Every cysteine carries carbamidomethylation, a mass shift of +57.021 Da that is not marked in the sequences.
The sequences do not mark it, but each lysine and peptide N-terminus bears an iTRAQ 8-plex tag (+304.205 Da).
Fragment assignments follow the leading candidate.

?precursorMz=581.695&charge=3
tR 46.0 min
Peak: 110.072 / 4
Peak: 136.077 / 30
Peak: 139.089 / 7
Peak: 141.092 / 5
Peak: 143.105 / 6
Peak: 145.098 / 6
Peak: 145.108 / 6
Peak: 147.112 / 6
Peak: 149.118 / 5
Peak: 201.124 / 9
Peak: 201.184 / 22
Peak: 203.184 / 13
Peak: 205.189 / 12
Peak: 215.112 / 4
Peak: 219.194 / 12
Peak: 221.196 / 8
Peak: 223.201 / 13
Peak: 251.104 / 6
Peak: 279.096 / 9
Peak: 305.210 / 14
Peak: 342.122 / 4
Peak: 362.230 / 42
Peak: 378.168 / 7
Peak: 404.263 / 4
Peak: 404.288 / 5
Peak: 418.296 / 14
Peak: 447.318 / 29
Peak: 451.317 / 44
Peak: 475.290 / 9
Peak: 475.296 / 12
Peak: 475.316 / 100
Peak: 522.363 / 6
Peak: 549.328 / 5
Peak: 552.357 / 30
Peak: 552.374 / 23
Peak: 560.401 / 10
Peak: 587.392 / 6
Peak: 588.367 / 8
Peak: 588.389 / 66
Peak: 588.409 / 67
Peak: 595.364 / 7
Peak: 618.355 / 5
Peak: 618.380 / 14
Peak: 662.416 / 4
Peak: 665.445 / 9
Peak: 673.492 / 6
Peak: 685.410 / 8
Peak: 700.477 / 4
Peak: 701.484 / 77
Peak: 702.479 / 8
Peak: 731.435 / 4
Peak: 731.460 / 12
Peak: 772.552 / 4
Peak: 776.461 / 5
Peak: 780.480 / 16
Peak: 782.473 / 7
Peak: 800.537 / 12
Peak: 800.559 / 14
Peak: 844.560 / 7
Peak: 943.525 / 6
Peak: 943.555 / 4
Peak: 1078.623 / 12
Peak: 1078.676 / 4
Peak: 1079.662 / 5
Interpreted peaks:
* 451.317 = y1+
* 552.374 = y2+
* 665.445 = y3+
* 780.480 = y4+
* 943.555 = y5+
* 362.230 = b1+
* 475.316 = b2+
* 588.409 = b3+
* 701.484 = b4+
* 800.559 = b5+
* 447.318 = a2+
* 560.401 = a3+
* 673.492 = a4+
* 251.104 = internal YD-CO
* 279.096 = internal YD
* 378.168 = internal VYD
* 136.077 = imm Y
Peptide: GIILVYDITK
Chance of being right: 0.99
Modifications: only the fixed ones; Monoisotopic mass: 1742.0803 Da; Intensity explained: 52%; Species: Felis catus; Neutral mass: 1742.063 Da; Order not fixed by the main ion series: none

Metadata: The sample was taken from Felis catus. The sample: time: 7 days post-infection. Enzyme: trypsin. Which instrument? TripleTOF 5600.